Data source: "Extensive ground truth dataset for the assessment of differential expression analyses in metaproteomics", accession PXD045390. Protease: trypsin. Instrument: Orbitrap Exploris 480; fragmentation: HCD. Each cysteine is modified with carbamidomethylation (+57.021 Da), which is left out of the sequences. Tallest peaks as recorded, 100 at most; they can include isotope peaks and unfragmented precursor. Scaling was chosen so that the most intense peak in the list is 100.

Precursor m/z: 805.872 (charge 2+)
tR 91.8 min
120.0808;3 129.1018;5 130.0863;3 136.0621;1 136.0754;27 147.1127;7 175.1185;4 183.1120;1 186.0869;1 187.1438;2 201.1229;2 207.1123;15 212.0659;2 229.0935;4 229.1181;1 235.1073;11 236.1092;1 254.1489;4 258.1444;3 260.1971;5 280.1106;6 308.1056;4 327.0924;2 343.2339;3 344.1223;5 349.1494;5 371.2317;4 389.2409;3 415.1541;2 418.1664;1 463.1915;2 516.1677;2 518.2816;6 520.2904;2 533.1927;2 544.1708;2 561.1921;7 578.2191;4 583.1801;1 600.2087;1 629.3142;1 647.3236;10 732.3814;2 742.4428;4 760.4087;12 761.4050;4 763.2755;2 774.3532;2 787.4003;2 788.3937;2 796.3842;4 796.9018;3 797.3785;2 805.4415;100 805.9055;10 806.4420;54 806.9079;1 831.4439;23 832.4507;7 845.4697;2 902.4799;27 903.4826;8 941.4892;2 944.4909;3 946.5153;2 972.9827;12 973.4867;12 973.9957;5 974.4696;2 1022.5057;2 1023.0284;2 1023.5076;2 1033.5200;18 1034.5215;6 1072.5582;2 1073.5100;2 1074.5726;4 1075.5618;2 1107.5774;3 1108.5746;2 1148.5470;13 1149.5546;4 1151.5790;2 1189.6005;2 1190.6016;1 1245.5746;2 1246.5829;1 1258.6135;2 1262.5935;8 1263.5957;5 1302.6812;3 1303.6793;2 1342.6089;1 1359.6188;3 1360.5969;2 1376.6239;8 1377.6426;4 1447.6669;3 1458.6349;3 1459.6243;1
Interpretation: YANNDMAALEEELK - 99%
Modified residues: none | Molecular formula: C68H107N17O26S | Theoretical neutral mass: 1609.7294 Da | Measured neutral mass: 1609.729 Da | Order taken from the database: none
Interpreted peaks:
136.0754 Y immonium
902.4799 y8
831.4439 y7
1033.5200 y9
207.1123 a2
1148.5470 y10
760.4087 y6
235.1073 b2
647.3236 y5
903.4826 y8 13C
1262.5935 y11
1376.6239 y12
561.1921 b5-NH3
832.4507 y7 13C
147.1127 y1
518.2816 y4
1034.5215 y9 13C
349.1494 b3
1263.5957 y11 13C
129.1018 y1-H2O
260.1971 y2
344.1223 NND internal
761.4050 y6 13C
229.0935 NN internal
371.2317 y3-H2O
578.2191 b5
1149.5546 y10 13C
1359.6188 y12-NH3
389.2409 y3
130.0863 y1-NH3
1447.6669 y13
1245.5746 y11-NH3
763.2755 b7-NH3
463.1915 b4
415.1541 ANND internal
236.1092 b2 13C
186.0869 AN internal
629.3142 y5-H2O
1246.5829 y11-NH3 13C